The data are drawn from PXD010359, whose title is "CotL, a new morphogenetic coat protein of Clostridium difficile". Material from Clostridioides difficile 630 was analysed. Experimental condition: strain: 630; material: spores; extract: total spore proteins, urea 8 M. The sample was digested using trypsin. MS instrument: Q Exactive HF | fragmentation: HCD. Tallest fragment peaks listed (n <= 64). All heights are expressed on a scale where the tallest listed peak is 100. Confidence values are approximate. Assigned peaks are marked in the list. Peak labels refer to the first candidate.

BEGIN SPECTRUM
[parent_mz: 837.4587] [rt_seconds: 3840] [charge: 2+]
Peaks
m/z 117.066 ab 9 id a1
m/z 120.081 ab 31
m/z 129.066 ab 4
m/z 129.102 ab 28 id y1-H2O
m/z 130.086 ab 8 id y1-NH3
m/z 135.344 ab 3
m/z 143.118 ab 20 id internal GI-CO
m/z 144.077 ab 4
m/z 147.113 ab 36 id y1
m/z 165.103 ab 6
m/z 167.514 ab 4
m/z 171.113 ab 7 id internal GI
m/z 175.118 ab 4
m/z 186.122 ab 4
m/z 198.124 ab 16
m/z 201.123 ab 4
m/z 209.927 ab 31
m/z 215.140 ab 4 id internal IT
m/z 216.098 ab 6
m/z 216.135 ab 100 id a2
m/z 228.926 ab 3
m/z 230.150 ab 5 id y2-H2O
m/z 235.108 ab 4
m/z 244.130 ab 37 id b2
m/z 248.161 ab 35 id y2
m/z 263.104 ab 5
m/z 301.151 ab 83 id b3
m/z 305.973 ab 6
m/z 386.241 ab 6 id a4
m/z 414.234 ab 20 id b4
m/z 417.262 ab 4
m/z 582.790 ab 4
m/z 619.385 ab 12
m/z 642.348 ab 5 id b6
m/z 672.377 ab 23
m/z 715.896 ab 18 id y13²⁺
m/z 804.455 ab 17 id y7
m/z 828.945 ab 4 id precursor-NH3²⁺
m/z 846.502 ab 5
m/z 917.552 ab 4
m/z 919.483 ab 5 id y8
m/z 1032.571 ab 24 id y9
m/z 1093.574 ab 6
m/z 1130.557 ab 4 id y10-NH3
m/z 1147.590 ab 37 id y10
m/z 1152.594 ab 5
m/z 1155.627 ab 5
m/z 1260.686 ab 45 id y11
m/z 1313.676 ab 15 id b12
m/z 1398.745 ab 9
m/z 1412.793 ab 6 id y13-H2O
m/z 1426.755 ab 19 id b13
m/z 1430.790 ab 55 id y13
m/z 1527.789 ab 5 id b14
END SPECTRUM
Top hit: [Carbamidomethyl]-SVGIIDIDRETGITK
Confidence: tentative
Precursor neutral mass: 1672.903 Da